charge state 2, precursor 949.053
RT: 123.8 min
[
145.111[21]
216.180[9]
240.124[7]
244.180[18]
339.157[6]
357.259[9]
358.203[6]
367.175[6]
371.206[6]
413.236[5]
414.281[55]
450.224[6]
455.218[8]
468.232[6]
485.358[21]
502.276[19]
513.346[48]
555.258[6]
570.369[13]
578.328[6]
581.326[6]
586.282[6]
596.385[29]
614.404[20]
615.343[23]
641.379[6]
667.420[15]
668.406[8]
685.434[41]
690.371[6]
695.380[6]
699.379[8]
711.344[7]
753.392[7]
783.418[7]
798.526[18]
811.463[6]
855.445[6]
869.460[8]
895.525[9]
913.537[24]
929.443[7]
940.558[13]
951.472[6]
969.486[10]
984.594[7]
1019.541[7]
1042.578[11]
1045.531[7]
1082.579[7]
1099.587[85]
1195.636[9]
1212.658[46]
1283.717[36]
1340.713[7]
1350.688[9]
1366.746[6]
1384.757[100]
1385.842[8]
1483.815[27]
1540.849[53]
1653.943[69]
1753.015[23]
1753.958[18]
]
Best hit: (+144.10)-VLGVTALGENLAIAQQR, 99%
Chemical formula: C80[13C]3H145N24[15N]O25 | Theoretical neutral mass: 1896.0914 Da | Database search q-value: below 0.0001 | Precursor neutral mass: 1896.091 Da | Order not fixed by the main ion series: N10-I13, A14-R17
Fragment ions: 502.276: y4 | 913.537: y8 | 1042.578: y9 | 1099.587: y10 | 1212.658: y11 | 1283.717: y12 | 1384.757: y13 | 1483.815: y14 | 1540.849: y15 | 1653.943: y16 | 244.180: b1 | 357.259: b2 | 414.281: b3 | 513.346: b4 | 614.404: b5 | 685.434: b6 | 798.526: b7 | 984.594: b9 | 1082.579: y10-NH3 | 1195.636: y11-NH3 | 1366.746: y13-H2O | 596.385: b5-H2O | 667.420: b6-H2O | 216.180: a1 | 485.358: a4 | 940.558: prec-NH3^2 | 145.111: tag ion

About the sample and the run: Material from Acidithiobacillus ferrooxidans ATCC 53993 was analysed. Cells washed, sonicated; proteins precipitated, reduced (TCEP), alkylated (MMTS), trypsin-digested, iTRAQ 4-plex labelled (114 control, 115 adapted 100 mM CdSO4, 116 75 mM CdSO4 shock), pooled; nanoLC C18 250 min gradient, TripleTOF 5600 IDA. The digestion used trypsin. The instrument used was TripleTOF 5600.